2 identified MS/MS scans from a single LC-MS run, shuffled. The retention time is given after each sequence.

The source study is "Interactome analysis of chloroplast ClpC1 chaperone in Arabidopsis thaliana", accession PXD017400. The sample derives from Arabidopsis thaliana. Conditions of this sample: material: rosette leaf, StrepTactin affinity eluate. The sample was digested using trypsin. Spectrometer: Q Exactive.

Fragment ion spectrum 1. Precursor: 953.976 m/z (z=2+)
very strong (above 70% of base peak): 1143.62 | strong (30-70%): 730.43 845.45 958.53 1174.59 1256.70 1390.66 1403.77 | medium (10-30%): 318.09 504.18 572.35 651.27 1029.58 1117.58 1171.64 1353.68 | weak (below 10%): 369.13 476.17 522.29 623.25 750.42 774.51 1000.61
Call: SDDWFLNALN(deam)SAGLLNR
Estimated confidence: 99%
Peak assignments:
* 318.09 = b3
* 504.18 = b4
* 572.35 = y5
* 730.43 = y7
* 845.45 = y8
* 958.53 = y9
* 1029.58 = y10
* 1143.62 = y11
* 1256.70 = y12
* 1403.77 = y13
Eluted at 46.4 min

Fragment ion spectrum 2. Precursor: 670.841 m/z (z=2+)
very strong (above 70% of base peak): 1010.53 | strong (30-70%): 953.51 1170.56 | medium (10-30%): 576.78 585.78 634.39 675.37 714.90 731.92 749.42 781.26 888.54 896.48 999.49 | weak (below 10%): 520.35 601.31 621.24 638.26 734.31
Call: GLC(cam)GGFN(deam)NFIIK
Estimated confidence: 90%
Alternative assignments: GLC(cam)GGFNN(deam)FIIK, probability 10%
Localization is not certain.
Peak assignments (top candidate):
* 520.35 = y4
* 585.78 = y10^2
* 634.39 = y5
* 749.42 = y6
* 896.48 = y7
* 953.51 = y8
* 1010.53 = y9
* 1170.56 = y10
Eluted at 36.7 min